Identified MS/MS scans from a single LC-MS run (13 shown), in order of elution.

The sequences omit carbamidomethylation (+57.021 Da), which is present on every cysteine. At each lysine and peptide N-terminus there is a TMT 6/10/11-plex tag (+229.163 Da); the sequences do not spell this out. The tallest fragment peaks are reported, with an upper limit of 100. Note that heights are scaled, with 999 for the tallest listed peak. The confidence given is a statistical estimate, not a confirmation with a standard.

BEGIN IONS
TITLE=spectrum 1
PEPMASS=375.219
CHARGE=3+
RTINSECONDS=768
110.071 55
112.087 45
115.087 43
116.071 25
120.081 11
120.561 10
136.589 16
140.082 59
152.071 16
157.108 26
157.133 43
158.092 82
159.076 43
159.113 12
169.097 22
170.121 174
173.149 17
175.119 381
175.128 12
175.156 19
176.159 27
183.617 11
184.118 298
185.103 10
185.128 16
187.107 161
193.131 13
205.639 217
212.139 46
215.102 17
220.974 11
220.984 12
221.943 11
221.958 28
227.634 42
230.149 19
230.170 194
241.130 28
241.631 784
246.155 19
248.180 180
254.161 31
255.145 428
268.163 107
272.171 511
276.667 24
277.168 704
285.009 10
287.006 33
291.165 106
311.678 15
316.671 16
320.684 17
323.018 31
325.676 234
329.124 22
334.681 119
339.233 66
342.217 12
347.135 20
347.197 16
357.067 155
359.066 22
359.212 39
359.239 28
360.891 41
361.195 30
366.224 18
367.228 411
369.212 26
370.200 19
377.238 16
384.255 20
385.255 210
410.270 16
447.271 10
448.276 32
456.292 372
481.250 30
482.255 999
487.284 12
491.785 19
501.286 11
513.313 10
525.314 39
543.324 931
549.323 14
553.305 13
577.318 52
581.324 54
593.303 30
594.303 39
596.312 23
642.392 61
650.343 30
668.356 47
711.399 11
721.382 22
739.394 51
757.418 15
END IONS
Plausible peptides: {"HDVSAIPR": "firm, 99%"}
Molecular formula: C46[13C]4H83N14[15N]O14
Intensity explained: 72%
From protein: Chorismate synthase (aroC, A0ABX6NEE7)
Taxon: Oceanidesulfovibrio marinus
Measured neutral mass: 1122.635 Da
Identified fragments: immonium H (110.071) | immonium R-NH3 (112.087) | y2++ (136.589) | y1-H2O+ (157.108) | AI-CO internal (157.133) | y1-NH3+ (158.092) | SA internal (159.076) | VS-CO internal (159.113) | VS-H2O internal (169.097) | y1+ (175.119) | b1++ (184.118) | AI internal (185.128) | VS internal (187.107) | y3++ (193.131) | DV internal (215.102) | intact tag (230.170) | b2++ (241.631) | y2-H2O+ (254.161) | y2-NH3+ (255.145) | y2+ (272.171) | b3++ (291.165) | b4-H2O++ (325.676) | b4++ (334.681) | a1+ (339.233) | b5-H2O++ (361.195) | b1+ (367.228) | prec-H2O+++ (369.212) | b5++ (370.200) | y3+ (385.255) | y4+ (456.292) | b2+ (482.255) | y5-H2O+ (525.314) | y5+ (543.324) | b3+ (581.324) | y6+ (642.392) | b4-H2O+ (650.343) | b4+ (668.356) | a5+ (711.399) | b5-H2O+ (721.382) | b5+ (739.394) | y7+ (757.418)

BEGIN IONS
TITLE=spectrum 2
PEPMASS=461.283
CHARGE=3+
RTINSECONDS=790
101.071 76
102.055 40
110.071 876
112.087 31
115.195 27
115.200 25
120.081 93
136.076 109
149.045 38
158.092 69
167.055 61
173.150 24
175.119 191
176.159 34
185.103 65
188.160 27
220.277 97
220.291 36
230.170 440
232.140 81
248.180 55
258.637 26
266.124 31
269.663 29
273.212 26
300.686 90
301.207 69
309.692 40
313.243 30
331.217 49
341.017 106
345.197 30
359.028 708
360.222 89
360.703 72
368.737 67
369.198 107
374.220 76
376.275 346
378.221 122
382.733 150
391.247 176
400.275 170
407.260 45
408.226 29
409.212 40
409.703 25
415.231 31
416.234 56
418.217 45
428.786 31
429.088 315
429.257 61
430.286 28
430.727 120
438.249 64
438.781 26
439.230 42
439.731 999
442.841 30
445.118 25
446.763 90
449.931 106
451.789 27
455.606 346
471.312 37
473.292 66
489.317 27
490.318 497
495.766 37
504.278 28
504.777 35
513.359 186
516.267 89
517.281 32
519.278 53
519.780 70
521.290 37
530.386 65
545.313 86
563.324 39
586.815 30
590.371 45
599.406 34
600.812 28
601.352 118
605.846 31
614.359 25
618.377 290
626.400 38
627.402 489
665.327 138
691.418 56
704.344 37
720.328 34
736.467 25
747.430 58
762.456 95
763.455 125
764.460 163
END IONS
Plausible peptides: {"AVLNHQNK": "firm, 99%"}
Molecular formula: C55[13C]8H106N16[15N]2O16
Intensity explained: 45%
From protein: Type I-C CRISPR-associated protein Cas7/Csd2 (cas7c, A0ABX6NI78)
Taxon: Oceanidesulfovibrio marinus
Measured neutral mass: 1380.827 Da
Identified fragments: immonium Q (101.071) | immonium H (110.071) | intact tag (230.170) | a1+ (273.212) | b1+ (301.207) | y3++ (309.692) | b5-NH3++ (374.220) | y1+ (376.275) | y4++ (378.221) | b5++ (382.733) | b2+ (400.275) | b6-NH3++ (438.249) | b6++ (446.763) | prec-NH3+++ (455.606) | y2-NH3+ (473.292) | y2+ (490.318) | b3+ (513.359) | a4+ (599.406) | y3-NH3+ (601.352) | y3+ (618.377) | b4+ (627.402) | prec++ (691.418) | a5+ (736.467) | b5-NH3+ (747.430) | b5+ (764.460)

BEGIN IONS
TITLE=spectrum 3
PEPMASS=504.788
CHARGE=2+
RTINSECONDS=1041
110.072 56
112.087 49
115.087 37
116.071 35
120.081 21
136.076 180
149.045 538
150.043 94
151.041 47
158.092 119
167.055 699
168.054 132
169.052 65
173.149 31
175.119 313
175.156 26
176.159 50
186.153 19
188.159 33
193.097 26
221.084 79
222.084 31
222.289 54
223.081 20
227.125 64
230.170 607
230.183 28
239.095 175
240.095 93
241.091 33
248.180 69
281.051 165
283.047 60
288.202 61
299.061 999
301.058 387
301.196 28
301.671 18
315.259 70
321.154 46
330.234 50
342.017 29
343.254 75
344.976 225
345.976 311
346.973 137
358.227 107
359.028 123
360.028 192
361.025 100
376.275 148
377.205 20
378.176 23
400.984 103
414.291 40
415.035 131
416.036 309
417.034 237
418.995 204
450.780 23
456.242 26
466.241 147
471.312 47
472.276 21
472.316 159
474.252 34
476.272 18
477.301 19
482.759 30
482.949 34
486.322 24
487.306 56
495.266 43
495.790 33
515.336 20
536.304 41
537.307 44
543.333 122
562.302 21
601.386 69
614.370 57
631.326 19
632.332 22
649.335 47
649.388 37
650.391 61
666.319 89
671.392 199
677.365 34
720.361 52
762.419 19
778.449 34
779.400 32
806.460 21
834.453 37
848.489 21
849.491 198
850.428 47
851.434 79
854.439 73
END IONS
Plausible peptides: {"IAEAGYR": "good, 95%"}
Molecular formula: C42[13C]4H74N11[15N]O13
Intensity explained: 21%
Measured neutral mass: 1007.561 Da
Identified fragments: immonium R-NH3 (112.087) | immonium Y (136.076) | y1-NH3+ (158.092) | y1+ (175.119) | intact tag (230.170) | a1+ (315.259) | y2-NH3+ (321.154) | b1+ (343.254) | y3-NH3+ (378.176) | b2+ (414.291) | y4+ (466.241) | a3+ (515.336) | b3+ (543.333) | b4+ (614.370) | y6+ (666.319) | b5+ (671.392) | a6+ (806.460) | b6+ (834.453)

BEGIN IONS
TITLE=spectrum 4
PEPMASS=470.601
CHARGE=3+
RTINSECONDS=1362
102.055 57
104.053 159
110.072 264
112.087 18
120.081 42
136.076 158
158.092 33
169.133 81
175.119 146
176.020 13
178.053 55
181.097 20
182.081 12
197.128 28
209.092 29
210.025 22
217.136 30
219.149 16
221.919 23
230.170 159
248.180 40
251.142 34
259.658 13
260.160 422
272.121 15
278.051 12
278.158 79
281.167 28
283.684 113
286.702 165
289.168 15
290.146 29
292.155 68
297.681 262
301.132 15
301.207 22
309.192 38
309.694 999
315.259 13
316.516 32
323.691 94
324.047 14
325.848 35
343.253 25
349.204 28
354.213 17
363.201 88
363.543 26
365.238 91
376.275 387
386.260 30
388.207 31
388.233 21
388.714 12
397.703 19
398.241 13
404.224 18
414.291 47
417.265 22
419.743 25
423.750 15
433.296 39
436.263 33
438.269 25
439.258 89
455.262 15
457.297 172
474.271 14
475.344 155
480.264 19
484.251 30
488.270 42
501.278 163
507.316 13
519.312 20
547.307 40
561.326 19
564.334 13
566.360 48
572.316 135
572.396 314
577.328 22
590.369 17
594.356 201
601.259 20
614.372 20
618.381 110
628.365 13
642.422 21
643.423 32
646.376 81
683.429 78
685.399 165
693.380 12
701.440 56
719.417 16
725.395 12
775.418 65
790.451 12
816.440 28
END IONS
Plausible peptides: {"INHMLAPTQR": "firm, 99%"}
Molecular formula: C58[13C]4H105N18[15N]O16S
Intensity explained: 31%
Measured neutral mass: 1408.781 Da
Identified fragments: immonium M (104.053) | immonium H (110.072) | immonium R-NH3 (112.087) | y1-NH3+ (158.092) | y1+ (175.119) | intact tag (230.170) | y4++ (251.142) | b3-NH3++ (289.168) | b3++ (297.681) | a1+ (315.259) | b1+ (343.253) | b4++ (363.201) | y3+ (404.224) | b5++ (419.743) | b6++ (455.262) | b2+ (457.297) | y4-NH3+ (484.251) | y4+ (501.278) | a3+ (566.360) | y5+ (572.316) | b3-NH3+ (577.328) | b3+ (594.356) | y6+ (685.399) | b4+ (725.395) | y7+ (816.440)

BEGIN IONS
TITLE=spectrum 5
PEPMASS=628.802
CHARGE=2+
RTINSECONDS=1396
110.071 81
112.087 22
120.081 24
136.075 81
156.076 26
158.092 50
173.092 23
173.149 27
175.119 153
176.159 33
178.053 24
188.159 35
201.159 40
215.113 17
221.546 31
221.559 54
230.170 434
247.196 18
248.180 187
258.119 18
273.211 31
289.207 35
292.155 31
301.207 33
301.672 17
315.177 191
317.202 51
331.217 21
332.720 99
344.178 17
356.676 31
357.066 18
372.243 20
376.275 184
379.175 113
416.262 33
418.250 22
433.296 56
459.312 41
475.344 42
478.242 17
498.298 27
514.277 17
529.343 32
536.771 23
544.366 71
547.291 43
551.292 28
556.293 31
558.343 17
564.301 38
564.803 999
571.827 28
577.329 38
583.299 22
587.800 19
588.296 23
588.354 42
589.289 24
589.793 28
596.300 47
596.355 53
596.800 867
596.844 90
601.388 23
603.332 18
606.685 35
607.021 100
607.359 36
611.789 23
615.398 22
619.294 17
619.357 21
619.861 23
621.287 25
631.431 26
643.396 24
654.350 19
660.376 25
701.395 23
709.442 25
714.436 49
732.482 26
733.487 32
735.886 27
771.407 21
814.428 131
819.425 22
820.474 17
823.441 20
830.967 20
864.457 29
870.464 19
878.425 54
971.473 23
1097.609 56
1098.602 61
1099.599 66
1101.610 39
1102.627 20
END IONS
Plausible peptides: {"SM(+15.99)IWDM(+15.99)GR": "good, 90%"}
Molecular formula: C50[13C]4H86N13[15N]O16S2
Intensity explained: 34%
Measured neutral mass: 1255.589 Da
Identified fragments: immonium R-NH3 (112.087) | y1-NH3+ (158.092) | y1+ (175.119) | y2-NH3+ (215.113) | intact tag (230.170) | a1+ (289.207) | y3-CH4SO+ (315.177) | b1+ (317.202) | y3+ (379.175) | prec-CH4SO++ (596.800) | b5-CH4SO+ (814.428) | b5+ (878.425)

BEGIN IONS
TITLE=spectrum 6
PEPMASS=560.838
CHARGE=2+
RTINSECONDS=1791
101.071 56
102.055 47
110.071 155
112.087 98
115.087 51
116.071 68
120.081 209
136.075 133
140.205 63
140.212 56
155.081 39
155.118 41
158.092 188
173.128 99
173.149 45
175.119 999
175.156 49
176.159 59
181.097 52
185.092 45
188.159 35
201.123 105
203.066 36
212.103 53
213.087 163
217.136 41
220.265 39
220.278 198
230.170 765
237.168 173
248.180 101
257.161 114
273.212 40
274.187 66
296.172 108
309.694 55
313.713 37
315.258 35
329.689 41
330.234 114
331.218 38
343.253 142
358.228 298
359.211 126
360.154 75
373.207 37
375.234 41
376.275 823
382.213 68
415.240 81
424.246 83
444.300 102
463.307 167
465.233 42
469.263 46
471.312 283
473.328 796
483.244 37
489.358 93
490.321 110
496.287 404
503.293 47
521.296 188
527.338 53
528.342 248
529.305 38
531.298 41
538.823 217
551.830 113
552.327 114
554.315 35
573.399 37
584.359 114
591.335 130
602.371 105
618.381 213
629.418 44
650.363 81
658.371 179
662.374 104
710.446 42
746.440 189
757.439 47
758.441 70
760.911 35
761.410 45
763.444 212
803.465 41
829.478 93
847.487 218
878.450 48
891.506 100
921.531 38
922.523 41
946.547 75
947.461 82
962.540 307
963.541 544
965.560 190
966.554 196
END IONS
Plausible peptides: {"QLFQTVR": "firm, 99%"}
Molecular formula: C48[13C]4H86N13[15N]O13
Intensity explained: 34%
From protein: MEMO1 family protein DQK91_09800 (amrB, A0A6P1ZI51)
Taxon: Oceanidesulfovibrio marinus
Measured neutral mass: 1119.661 Da
Identified fragments: immonium Q (101.071) | immonium R-NH3 (112.087) | immonium F (120.081) | y1-NH3+ (158.092) | y1+ (175.119) | intact tag (230.170) | y2-NH3+ (257.161) | y2+ (274.187) | a1+ (330.234) | b1+ (358.228) | y3+ (375.234) | b2+ (471.312) | y4+ (503.293) | prec-H2O++ (551.830) | prec-NH3++ (552.327) | b3+ (618.381) | y5+ (650.363) | b4+ (746.440) | y6+ (763.444) | b5-H2O+ (829.478) | b5+ (847.487) | b6+ (946.547)

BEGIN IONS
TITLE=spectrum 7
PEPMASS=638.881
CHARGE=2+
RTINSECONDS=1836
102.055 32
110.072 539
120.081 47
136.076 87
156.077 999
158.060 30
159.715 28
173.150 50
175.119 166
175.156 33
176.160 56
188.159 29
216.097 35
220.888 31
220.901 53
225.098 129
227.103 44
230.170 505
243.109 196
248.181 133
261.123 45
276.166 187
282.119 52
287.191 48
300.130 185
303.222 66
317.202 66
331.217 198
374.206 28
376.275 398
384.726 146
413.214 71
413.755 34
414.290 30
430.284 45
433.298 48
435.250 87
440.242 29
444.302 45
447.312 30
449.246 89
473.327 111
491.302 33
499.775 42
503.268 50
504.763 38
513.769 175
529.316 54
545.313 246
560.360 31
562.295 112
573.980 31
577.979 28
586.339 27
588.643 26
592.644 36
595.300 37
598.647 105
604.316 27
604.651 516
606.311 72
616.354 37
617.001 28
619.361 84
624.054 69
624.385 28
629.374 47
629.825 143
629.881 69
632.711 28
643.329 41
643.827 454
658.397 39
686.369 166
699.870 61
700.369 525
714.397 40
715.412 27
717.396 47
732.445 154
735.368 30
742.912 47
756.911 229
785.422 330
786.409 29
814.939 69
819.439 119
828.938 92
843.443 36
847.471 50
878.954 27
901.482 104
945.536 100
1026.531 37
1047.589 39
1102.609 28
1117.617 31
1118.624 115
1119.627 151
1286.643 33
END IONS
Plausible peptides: {"SLDLGADK": "good, 90%"}
Molecular formula: C50[13C]8H99N11[15N]2O18
Intensity explained: 16%
From protein: Phosphoenolpyruvate-protein phosphotransferase (ptsP, A0A6P1ZKA8)
Taxon: Oceanidesulfovibrio marinus
Measured neutral mass: 1275.747 Da
Identified fragments: intact tag (230.170) | b1+ (317.202) | y1+ (376.275) | b2+ (430.284) | y2+ (491.302) | b3+ (545.313) | y4+ (619.361) | b4+ (658.397) | b5+ (715.412) | y5+ (732.445) | y6+ (847.471) | b7+ (901.482)

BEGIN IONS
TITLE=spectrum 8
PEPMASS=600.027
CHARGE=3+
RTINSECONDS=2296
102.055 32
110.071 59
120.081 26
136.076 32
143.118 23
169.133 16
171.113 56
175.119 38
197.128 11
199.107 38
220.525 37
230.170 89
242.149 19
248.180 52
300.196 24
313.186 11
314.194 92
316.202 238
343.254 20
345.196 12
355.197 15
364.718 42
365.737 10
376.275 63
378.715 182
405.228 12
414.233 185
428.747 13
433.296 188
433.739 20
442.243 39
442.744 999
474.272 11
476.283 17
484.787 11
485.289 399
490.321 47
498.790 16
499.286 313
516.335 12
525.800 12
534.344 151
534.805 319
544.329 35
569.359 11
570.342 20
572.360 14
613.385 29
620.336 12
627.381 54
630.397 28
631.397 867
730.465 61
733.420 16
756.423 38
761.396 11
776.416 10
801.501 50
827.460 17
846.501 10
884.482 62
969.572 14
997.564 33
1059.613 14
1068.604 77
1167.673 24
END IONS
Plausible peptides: {"LFHEAGIAVPTGK": "firm, 99%"}
Molecular formula: C78[13C]8H138N18[15N]2O21
Intensity explained: 83%
Measured neutral mass: 1797.059 Da
Identified fragments: immonium E (102.055) | immonium H (110.071) | immonium F (120.081) | GI-CO internal (143.118) | VP-CO internal (169.133) | GI internal (171.113) | VP internal (197.128) | PT internal (199.107) | intact tag (230.170) | AGI internal (242.149) | AGIA internal (313.186) | b3++ (314.194) | y4++ (316.202) | b1+ (343.254) | VPTG internal (355.197) | y5++ (365.737) | y1+ (376.275) | b4++ (378.715) | b5-H2O++ (405.228) | b5++ (414.233) | y2+ (433.296) | b6-H2O++ (433.739) | b6++ (442.744) | b2+ (490.321) | b7++ (499.286) | y3-H2O+ (516.335) | b8-H2O++ (525.800) | y3+ (534.344) | b8++ (534.805) | y4-H2O+ (613.385) | b3+ (627.381) | y4+ (631.397) | y5+ (730.465) | b4+ (756.423) | y6+ (801.501) | b5+ (827.460) | b6+ (884.482) | a7+ (969.572) | b7+ (997.564) | b8+ (1068.604) | b9+ (1167.673)

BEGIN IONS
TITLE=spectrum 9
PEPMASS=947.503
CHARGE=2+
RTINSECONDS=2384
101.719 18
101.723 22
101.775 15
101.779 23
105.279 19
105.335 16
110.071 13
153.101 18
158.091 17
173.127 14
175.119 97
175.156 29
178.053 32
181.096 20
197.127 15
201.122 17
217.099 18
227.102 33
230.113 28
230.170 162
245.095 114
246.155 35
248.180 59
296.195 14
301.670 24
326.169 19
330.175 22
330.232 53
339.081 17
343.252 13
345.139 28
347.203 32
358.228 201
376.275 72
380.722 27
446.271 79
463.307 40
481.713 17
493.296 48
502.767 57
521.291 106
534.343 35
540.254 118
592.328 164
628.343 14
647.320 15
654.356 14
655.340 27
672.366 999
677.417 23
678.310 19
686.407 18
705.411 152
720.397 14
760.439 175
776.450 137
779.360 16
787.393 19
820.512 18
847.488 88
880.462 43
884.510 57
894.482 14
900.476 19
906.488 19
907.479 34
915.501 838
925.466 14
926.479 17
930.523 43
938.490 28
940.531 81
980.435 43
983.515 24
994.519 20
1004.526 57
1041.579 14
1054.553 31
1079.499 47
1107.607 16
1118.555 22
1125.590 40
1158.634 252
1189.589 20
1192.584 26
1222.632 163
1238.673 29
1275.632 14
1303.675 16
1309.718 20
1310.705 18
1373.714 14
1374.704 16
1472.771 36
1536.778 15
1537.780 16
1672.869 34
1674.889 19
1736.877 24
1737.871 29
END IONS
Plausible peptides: {"QYALAAM(+15.99)LDPEVTAR": "firm, 99%"}
Molecular formula: C80[13C]4H137N20[15N]O26S
Intensity explained: 69%
Measured neutral mass: 1892.991 Da
Identified fragments: y1-NH3+ (158.091) | VT-CO internal (173.127) | y1+ (175.119) | VT internal (201.122) | PE internal (227.102) | intact tag (230.170) | y2+ (246.155) | LDP internal (326.169) | y3-NH3+ (330.175) | a1+ (330.232) | y3+ (347.203) | b1+ (358.228) | y4+ (446.271) | a2+ (493.296) | b2+ (521.291) | b3+ (592.328) | y6-H2O+ (654.356) | y6-NH3+ (655.340) | y6+ (672.366) | a4+ (677.417) | b4+ (705.411) | b5+ (776.450) | y7+ (787.393) | b6+ (847.488) | y8+ (900.476) | prec-CH4SO++ (915.501) | b7-CH4SO+ (930.523) | prec-H2O++ (938.490) | y9-CH4SO+ (983.515) | b7+ (994.519) | y10-CH4SO+ (1054.553) | b8+ (1107.607) | y10+ (1118.555) | y11-CH4SO+ (1125.590) | b9-CH4SO+ (1158.634) | y11+ (1189.589) | b9+ (1222.632) | y12-CH4SO+ (1238.673) | y13+ (1373.714) | y14-CH4SO+ (1472.771) | y14+ (1536.778) | y14+ M+1 (1537.780)

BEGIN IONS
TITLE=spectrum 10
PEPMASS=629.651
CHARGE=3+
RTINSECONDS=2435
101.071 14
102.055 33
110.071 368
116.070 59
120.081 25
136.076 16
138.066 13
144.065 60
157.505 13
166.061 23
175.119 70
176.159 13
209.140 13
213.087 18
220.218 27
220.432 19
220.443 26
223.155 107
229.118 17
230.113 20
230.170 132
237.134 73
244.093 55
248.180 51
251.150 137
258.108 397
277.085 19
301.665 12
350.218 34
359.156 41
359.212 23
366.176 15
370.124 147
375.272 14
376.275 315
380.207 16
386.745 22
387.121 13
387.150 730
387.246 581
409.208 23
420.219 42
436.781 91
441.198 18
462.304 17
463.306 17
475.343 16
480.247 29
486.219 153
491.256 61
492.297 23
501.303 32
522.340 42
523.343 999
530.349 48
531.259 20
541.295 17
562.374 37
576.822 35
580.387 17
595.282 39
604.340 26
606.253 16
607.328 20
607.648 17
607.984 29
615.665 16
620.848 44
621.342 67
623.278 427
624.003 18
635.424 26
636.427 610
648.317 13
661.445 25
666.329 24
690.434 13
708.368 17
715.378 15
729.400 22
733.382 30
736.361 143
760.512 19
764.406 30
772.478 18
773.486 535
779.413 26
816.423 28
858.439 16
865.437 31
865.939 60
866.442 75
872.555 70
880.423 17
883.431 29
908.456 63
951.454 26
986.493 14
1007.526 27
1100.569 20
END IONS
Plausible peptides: {"FDSSLEVM(+15.99)ELAGSTR": "good, 90%"}
Molecular formula: C77[13C]4H132N19[15N]O29S
Intensity explained: 8%
Measured neutral mass: 1885.931 Da
Identified fragments: immonium E (102.055) | immonium F (120.081) | y1+ (175.119) | intact tag (230.170) | y4+ (420.219) | y5+ (491.256) | y6+ (604.340) | b4-H2O+ (648.317) | b4+ (666.329) | y7-H2O+ (715.378) | y7+ (733.382) | b5+ (779.413) | y8-CH4SO+ (816.423) | y8+ (880.423) | b6+ (908.456) | b7+ (1007.526)

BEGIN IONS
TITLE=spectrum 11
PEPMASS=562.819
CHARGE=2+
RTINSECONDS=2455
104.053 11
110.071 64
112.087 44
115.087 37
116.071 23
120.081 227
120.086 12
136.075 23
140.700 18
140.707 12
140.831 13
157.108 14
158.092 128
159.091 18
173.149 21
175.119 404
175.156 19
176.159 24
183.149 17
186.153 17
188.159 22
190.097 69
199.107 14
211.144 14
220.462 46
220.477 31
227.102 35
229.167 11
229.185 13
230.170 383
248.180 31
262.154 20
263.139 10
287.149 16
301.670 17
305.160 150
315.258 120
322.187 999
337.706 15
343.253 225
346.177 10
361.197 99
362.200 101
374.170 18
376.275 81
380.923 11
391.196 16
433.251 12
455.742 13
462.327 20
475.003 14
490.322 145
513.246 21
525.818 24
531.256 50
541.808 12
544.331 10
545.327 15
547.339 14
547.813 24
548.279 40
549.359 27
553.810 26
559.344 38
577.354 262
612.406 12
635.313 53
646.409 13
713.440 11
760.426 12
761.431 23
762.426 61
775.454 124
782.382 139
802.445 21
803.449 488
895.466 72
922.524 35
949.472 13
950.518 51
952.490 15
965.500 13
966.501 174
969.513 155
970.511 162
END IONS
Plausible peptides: {"LFSPEFR": "good, 95%"}
Molecular formula: C51[13C]4H82N11[15N]O13
Intensity explained: 69%
From protein: ATP-dependent Clp protease ATP-binding subunit ClpA (clpA, A0A6P1ZJ79)
Taxon: Oceanidesulfovibrio marinus
Measured neutral mass: 1123.623 Da
Identified fragments: immonium R-NH3 (112.087) | immonium F (120.081) | y1-H2O+ (157.108) | y1-NH3+ (158.092) | y1+ (175.119) | PE-CO internal (199.107) | PE internal (227.102) | intact tag (230.170) | y2-NH3+ (305.160) | a1+ (315.258) | y2+ (322.187) | b1+ (343.253) | PEF internal (374.170) | a2+ (462.327) | b2+ (490.322) | y4-NH3+ (531.256) | y4+ (548.279) | a3+ (549.359) | prec-H2O++ (553.810) | b3-H2O+ (559.344) | b3+ (577.354) | y5+ (635.313) | a5+ (775.454) | y6+ (782.382) | b5+ (803.449) | a6+ (922.524) | b6+ (950.518)

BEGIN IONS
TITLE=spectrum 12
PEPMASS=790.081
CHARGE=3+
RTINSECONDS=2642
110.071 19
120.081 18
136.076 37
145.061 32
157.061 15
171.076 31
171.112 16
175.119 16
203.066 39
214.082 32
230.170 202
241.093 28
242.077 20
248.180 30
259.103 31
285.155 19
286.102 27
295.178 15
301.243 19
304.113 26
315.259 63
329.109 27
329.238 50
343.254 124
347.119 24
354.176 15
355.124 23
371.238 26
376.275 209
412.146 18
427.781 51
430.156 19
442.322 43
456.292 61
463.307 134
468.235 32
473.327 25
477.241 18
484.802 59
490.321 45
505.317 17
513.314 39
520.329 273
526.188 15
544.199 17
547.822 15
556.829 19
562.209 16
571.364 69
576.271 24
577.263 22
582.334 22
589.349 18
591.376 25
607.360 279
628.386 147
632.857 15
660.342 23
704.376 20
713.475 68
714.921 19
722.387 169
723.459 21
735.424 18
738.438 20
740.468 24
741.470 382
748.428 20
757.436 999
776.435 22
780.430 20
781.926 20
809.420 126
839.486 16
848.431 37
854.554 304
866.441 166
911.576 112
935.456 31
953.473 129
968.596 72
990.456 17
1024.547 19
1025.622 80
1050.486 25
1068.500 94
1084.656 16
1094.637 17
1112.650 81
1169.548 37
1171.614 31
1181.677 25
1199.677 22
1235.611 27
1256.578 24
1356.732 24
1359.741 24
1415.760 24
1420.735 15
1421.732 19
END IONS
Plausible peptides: {"VLEGILGGGSSTDSGSDSGSK": "firm, 99%"}
Molecular formula: C92[13C]8H168N24[15N]2O39
Intensity explained: 61%
Measured neutral mass: 2367.221 Da
Identified fragments: GS internal (145.061) | GI internal (171.112) | DS internal (203.066) | intact tag (230.170) | GGGS internal (259.103) | LGGG internal (285.155) | STD-H2O internal (286.102) | y4-H2O++ (295.178) | a1+ (301.243) | STD internal (304.113) | b1+ (329.238) | DSGS internal (347.119) | y1+ (376.275) | b2+ (442.322) | y2+ (463.307) | y8-H2O++ (468.235) | y8++ (477.241) | y3+ (520.329) | b3+ (571.364) | y10-H2O++ (576.271) | y4-H2O+ (589.349) | y4+ (607.360) | b4+ (628.386) | y5-H2O+ (704.376) | a5+ (713.475) | y5+ (722.387) | b5-H2O+ (723.459) | b5+ (741.470) | y6+ (809.420) | y7-H2O+ (848.431) | b6+ (854.554) | y7+ (866.441) | b7+ (911.576) | y8-H2O+ (935.456) | y8+ (953.473) | b8+ (968.596) | b9+ (1025.622) | y9-H2O+ (1050.486) | y9+ (1068.500) | a10+ (1084.656) | b10-H2O+ (1094.637) | b10+ (1112.650) | y10+ (1169.548) | b11-H2O+ (1181.677) | b11+ (1199.677) | y11+ (1256.578) | b13+ (1415.760)

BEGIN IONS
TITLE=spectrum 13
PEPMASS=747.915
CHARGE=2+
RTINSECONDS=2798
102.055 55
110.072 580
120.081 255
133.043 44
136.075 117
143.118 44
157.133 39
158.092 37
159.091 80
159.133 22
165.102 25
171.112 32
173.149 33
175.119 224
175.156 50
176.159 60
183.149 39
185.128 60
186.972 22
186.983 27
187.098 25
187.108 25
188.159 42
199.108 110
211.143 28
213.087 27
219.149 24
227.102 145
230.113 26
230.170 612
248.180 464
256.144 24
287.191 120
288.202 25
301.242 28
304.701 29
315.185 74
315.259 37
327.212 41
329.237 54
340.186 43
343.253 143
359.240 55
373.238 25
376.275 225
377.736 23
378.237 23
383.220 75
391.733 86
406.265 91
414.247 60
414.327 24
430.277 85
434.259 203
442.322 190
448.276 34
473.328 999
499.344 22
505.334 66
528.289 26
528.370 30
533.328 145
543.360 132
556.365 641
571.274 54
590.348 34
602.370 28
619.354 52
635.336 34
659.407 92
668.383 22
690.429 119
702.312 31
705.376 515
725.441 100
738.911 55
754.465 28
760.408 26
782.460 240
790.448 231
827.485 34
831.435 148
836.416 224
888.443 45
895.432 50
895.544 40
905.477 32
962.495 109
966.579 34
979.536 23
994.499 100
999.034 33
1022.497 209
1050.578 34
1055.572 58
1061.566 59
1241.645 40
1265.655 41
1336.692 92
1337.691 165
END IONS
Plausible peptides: {"GFVGDMWPK": "firm, 99%"}
Molecular formula: C65[13C]8H109N13[15N]2O16S
Intensity explained: 43%
From protein: Flavin-dependent thymidylate synthase (thyX, A0A6P1ZKV8)
Taxon: Oceanidesulfovibrio marinus
Measured neutral mass: 1493.815 Da
Identified fragments: immonium F (120.081) | immonium W (159.091) | intact tag (230.170) | b1+ (287.191) | y1+ (376.275) | a2+ (406.265) | b2+ (434.259) | y2+ (473.328) | a3+ (505.334) | b3+ (533.328) | b4+ (590.348) | y3+ (659.407) | b5+ (705.376) | prec-H2O++ (738.911) | y4+ (790.448) | b6+ (836.416) | y5-NH3+ (888.443) | y5+ (905.477) | y6+ (962.495) | a7+ (994.499) | b7+ (1022.497) | y7+ (1061.566)

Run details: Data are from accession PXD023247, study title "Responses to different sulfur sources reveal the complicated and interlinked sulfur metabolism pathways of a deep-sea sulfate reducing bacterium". Species of origin: Oceanidesulfovibrio marinus. Experimental condition: run type: fraction series; strain: CS1; material: cells. Proteolysis: trypsin. Spectra from Q Exactive Plus, fragmentation method HCD.